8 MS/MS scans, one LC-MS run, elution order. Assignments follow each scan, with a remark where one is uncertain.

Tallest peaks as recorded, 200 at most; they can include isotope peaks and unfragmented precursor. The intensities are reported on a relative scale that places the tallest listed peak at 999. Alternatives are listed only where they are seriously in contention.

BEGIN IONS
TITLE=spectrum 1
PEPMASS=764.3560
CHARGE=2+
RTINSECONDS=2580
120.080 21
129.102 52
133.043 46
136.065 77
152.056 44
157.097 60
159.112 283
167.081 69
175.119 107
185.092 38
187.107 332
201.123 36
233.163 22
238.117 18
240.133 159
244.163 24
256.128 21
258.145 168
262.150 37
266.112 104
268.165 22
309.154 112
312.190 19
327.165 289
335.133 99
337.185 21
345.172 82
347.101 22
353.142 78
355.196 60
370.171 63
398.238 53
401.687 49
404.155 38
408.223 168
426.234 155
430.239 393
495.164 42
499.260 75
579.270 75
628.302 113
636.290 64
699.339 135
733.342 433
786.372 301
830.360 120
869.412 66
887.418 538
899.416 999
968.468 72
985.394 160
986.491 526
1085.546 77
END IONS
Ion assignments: y1 = 175.119; y2 = 262.150; y4 = 430.239; y9 = 985.394; b2 = 187.107; b3 = 258.145; b4 = 345.172; y5-H3PO4 = 499.260; y6-H3PO4 = 628.302; y7-H3PO4 = 699.339; y8-H3PO4 = 786.372; y9-H3PO4 = 887.418; y10-H3PO4 = 986.491; y11-H3PO4 = 1085.546; b3-H2O = 240.133; b4-H2O = 327.165; b5-H2O = 426.234; a2 = 159.112; internal-VT = 201.123; internal-PAS-H2O = 238.117; internal-PAS = 256.128
First choice: SVASVVTSAES(+79.97)PASR
P(correct): 0.99
Error: -0.2 ppm
Species: Homo sapiens
Residues whose order the peaks leave open: S1-V2, T7-S11, P12-A13

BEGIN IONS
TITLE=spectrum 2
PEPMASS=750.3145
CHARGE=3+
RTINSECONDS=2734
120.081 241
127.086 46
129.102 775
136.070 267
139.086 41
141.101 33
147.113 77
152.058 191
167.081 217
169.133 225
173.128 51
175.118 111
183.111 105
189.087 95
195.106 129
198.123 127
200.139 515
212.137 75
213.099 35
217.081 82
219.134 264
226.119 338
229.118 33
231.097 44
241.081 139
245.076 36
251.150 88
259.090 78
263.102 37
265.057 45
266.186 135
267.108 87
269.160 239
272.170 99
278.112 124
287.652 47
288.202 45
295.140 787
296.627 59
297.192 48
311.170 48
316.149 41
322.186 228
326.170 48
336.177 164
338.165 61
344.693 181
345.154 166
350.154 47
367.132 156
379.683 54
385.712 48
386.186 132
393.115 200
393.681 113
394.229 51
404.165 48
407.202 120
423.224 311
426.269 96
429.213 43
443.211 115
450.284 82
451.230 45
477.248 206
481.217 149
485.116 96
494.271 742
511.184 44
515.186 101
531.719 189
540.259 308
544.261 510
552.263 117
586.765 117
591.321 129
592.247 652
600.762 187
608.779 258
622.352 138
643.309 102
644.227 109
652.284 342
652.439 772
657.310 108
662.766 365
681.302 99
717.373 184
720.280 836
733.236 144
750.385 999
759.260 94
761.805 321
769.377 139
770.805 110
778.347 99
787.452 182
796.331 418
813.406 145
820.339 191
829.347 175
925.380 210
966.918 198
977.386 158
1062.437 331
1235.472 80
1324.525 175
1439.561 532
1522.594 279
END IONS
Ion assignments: y2 = 219.134; y8 = 977.386; y10 = 1235.472; y14^2 = 829.347; b2 = 200.139; b3 = 367.132; b5 = 592.247; b5^2 = 296.627; b6^2 = 345.154; b7^2 = 393.681; b8^2 = 443.211; y3-H2O = 316.149; y14-H2O^2 = 820.339; b2-NH3 = 183.111; b3-H3PO4 = 269.160; b5-H3PO4 = 494.271; b6-H3PO4 = 591.321; b7-H3PO4^2 = 344.693; b8-H3PO4 = 787.452; b8-H3PO4^2 = 394.229; b14-H3PO4^2 = 778.347; b17-H3PO4^2 = 966.918; internal-PVE = 326.170; internal-S(+79.97)PQ = 393.115; internal-PPVE = 423.224; internal-HFDD = 515.186; internal-PPVEE = 552.263; Imm-F = 120.081
First choice: AKS(+79.97)PQPPVEEEDEHFDDTV
P(correct): 0.99
Error: +0.3 ppm
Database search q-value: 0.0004
Species: Homo sapiens
Residues whose order the peaks leave open: A1-K2, P4-Q5, D12-D17, T18-V19

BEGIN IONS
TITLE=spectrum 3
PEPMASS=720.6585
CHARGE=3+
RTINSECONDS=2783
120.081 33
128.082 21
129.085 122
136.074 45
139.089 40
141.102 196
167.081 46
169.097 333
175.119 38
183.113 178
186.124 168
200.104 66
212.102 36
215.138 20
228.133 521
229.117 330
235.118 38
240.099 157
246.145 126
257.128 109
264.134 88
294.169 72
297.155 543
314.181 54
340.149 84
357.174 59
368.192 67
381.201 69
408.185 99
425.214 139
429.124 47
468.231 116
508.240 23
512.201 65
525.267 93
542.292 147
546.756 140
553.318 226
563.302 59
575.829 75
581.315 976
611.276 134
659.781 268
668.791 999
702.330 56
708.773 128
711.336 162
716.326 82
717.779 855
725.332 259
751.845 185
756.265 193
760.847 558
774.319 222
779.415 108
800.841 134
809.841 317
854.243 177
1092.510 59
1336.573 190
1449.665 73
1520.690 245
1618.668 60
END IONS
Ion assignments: y2 = 246.145; y5 = 542.292; b2 = 294.169; b3 = 381.201; b4 = 468.231; b5 = 581.315; b7 = 779.415; b12^2 = 717.779; b13^2 = 774.319; b14 = 1618.668; b14^2 = 809.841; y2-H2O = 228.133; y2-NH3 = 229.117; y3-NH3 = 357.174; y5-NH3 = 525.267; b5-H2O = 563.302; b10-H3PO4 = 1092.510; b10-H3PO4^2 = 546.756; b11-H3PO4^2 = 611.276; b12-H3PO4 = 1336.573; b12-H3PO4^2 = 668.791; b12-H2O^2 = 708.773; b13-H3PO4 = 1449.665; b13-H3PO4^2 = 725.332; b14-H3PO4 = 1520.690; b14-H3PO4^2 = 760.847; b14-H2O^2 = 800.841; a5 = 553.318; internal-AP-CO = 141.102; internal-AP = 169.097; internal-AQ = 200.104; internal-PAQ = 297.155; internal-APAQ = 368.192; internal-HSSL = 425.214
First choice: RHSSLPTES(+79.97)DEDIAPAQQV
P(correct): 0.98
Error: +0.2 ppm
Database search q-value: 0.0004
Species: Homo sapiens
Residues whose order the peaks leave open: R1-H2, P6-T7, E8-D12, P15-Q17, Q18-V19

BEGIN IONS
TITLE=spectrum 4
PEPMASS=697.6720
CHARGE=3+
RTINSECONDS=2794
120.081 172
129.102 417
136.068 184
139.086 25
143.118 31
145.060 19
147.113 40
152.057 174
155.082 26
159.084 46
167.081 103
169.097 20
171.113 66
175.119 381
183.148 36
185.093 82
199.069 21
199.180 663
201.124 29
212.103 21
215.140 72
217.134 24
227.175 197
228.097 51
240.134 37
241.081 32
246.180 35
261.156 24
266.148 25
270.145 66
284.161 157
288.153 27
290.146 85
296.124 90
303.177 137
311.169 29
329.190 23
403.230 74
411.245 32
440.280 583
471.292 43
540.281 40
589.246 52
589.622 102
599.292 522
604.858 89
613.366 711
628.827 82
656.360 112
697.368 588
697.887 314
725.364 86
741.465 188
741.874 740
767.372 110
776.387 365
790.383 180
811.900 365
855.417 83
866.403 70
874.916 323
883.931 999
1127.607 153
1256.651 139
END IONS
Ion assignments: y1 = 175.119; y2 = 290.146; y3 = 403.230; y5 = 613.366; y6 = 741.465; y9 = 1127.607; y10 = 1256.651; y10^2 = 628.827; y12^2 = 741.874; b2 = 227.175; y13-H3PO4^2 = 776.387; y14-H3PO4^2 = 811.900; y15-H3PO4^2 = 855.417; y16-H3PO4^2 = 883.931; a2 = 199.180; internal-LG-CO = 143.118; internal-GS = 145.060; internal-LG = 171.113
First choice: ILGSAS(+79.97)PEEEQEKPILDR
P(correct): 0.99
Error: +0.4 ppm
Species: Homo sapiens
Residues whose order the peaks leave open: G3-S6, P7-E8, E10-E12, P14-I15

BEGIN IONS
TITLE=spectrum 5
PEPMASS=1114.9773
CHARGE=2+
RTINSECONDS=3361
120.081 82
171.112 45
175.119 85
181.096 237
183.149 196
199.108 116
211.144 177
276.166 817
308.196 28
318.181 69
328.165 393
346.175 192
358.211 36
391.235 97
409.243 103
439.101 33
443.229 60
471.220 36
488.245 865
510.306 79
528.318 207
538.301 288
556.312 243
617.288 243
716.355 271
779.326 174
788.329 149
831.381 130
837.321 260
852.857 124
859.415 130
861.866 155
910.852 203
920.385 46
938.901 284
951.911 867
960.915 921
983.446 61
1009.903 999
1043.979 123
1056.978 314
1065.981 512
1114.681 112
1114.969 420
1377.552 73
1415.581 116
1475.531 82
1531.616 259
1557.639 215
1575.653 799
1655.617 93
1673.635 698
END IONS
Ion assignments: y1 = 175.119; y2 = 276.166; y4 = 488.245; y5 = 617.288; y6 = 716.355; y7 = 831.381; y12 = 1475.531; y14 = 1673.635; y14^2 = 837.321; y15^2 = 910.852; y17^2 = 1009.903; b2 = 211.144; b3 = 308.196; b4 = 409.243; b5 = 556.312; y4-NH3 = 471.220; y12-H3PO4 = 1377.552; y14-H3PO4 = 1575.653; y14-H2O = 1655.617; y14-H3PO4^2 = 788.329; y15-H3PO4^2 = 861.866; y17-H3PO4^2 = 960.915; b4-H2O = 391.235; b5-H2O = 538.301; a2 = 183.149; a5 = 528.318; precursor-H3PO4^2 = 1065.981; precursor^2 = 1114.969; internal-PT-CO = 171.112; internal-PT-H2O = 181.096; internal-PT = 199.108; internal-PTF-H2O = 328.165; internal-PTF = 346.175; internal-PTFP = 443.229; Imm-F = 120.081
First choice: PLPTFPTSEC(+57.02)TS(+79.97)DVEPDTR
P(correct): 0.60
Not ruled out: PLPTFPTS(+79.97)EC(+57.02)TSDVEPDTR, probability 0.20; PLPTFPTSEC(+57.02)T(+79.97)SDVEPDTR, probability 0.20
Too few site-determining ions to place the modification firmly.
Species: Homo sapiens

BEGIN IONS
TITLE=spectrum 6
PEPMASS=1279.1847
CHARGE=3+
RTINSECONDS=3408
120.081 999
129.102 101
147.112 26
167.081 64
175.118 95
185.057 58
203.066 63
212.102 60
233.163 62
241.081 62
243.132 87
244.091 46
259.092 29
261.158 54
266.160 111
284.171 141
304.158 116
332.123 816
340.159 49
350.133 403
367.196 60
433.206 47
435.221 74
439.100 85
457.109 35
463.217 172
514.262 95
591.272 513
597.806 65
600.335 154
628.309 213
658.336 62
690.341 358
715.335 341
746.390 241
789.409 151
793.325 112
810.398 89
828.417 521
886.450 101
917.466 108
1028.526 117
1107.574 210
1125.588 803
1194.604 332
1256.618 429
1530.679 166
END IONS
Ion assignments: y1 = 147.112; y2 = 284.171; y4 = 514.262; y5 = 628.309; y6 = 715.335; y7 = 828.417; y9 = 1028.526; y10 = 1125.588; b2 = 203.066; b3 = 350.133; b4 = 463.217; y1-H2O = 129.102; y2-H2O = 266.160; y10-H2O = 1107.574; y11-H3PO4 = 1194.604; y11-H3PO4^2 = 597.806; y14-H3PO4^2 = 746.390; b2-H2O = 185.057; b3-H2O = 332.123; a4 = 435.221; internal-PN = 212.102; internal-FI-CO = 233.163; internal-IE = 243.132; internal-EN = 244.091; internal-FI = 261.158; Imm-F = 120.081
First choice: DSFIENSS(+79.97)S(+79.97)NC(+57.02)TSGSSKPNSPSIS(+79.97)PSILSNTEHK
P(correct): 0.45
Not ruled out: DSFIENSSS(+79.97)NC(+57.02)T(+79.97)SGSSKPNSPSIS(+79.97)PSILSNTEHK, probability 0.20; DSFIENSS(+79.97)SNC(+57.02)T(+79.97)SGSSKPNSPSIS(+79.97)PSILSNTEHK, probability 0.20
Too few site-determining ions to place the modification firmly.
Species: Homo sapiens

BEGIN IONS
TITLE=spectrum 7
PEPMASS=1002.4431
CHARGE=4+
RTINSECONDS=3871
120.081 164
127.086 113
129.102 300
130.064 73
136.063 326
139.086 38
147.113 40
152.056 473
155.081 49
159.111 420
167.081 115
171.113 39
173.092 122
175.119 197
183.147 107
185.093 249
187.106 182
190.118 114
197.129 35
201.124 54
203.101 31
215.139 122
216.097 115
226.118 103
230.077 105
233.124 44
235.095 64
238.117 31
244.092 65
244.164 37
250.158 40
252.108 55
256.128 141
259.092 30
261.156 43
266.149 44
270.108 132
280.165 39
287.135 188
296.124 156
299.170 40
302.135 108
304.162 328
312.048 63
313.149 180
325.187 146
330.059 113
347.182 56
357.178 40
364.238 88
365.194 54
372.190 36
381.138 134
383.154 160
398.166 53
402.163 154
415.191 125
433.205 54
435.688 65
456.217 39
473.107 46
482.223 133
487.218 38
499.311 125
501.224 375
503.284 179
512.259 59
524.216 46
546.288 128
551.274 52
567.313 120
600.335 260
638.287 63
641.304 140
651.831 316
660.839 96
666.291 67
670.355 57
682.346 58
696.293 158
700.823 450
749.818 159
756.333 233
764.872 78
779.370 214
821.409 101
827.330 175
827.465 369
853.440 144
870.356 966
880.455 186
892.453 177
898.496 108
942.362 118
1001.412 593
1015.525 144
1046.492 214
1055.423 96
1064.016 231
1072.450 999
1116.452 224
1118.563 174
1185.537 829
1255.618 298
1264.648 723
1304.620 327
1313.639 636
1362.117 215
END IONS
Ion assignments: y1 = 175.119; y4 = 499.311; y4^2 = 250.158; y7^2 = 433.205; y13^2 = 749.818; b2 = 252.108; b3 = 365.194; b4 = 512.259; b5 = 641.304; b6 = 756.333; b7^2 = 435.688; b9 = 1072.450; b10 = 1185.537; y13-H3PO4^2 = 700.823; y14-H3PO4^2 = 764.872; y15-H3PO4^2 = 821.409; b3-H2O = 347.182; b9-NH3 = 1055.423; internal-PTG-H2O = 238.117; internal-PTG = 256.128; Imm-F = 120.081
First choice: HNLFEDNMALPS(+79.97)ESVSSLTDLKPPTGS(+79.97)NQAS(+79.97)PARR
P(correct): 0.20
Not ruled out: HNLFEDNMALPSES(+79.97)VSSLTDLKPPTGS(+79.97)NQAS(+79.97)PARR, probability 0.15; HNLFEDNMALPSESVS(+79.97)SLTDLKPPTGS(+79.97)NQAS(+79.97)PARR, probability 0.10; HNLFEDNMALPS(+79.97)ESVSSLTDLKPPT(+79.97)GSNQAS(+79.97)PARR, probability 0.10
Too few site-determining ions to place the modification firmly.

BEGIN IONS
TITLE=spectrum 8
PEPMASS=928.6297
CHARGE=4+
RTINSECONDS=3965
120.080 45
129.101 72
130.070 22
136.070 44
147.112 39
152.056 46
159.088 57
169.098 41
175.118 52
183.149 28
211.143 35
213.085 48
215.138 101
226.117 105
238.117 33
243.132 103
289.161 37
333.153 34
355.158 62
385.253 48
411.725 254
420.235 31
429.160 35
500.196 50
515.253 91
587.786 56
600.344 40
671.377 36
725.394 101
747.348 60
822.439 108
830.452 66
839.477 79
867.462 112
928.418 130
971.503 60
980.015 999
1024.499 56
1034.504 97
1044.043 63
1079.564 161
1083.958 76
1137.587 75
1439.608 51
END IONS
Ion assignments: y1 = 175.118; y2 = 289.161; y4 = 515.253; y6 = 725.394; y7 = 822.439; y7^2 = 411.725; y15^2 = 867.462; y17^2 = 980.015; y18^2 = 1044.043; y19^2 = 1079.564; y17-NH3^2 = 971.503; internal-IP-CO = 183.149; internal-IP = 211.143; internal-LE-CO = 215.138; internal-QP = 226.117; internal-LE = 243.132
First choice: S(+79.97)AS(+79.97)S(+79.97)ES(+79.97)EAENLEAQPQSTVRPEEIPPIPENR
P(correct): 0.75

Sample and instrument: The sample was prepared from Homo sapiens. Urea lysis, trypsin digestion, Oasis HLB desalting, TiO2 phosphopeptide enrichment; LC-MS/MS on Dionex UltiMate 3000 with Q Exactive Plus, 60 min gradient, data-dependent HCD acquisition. Sample conditions: material: cancer cell line. The proteins had been digested by trypsin. Tandem mass spectra were obtained on Q Exactive Plus.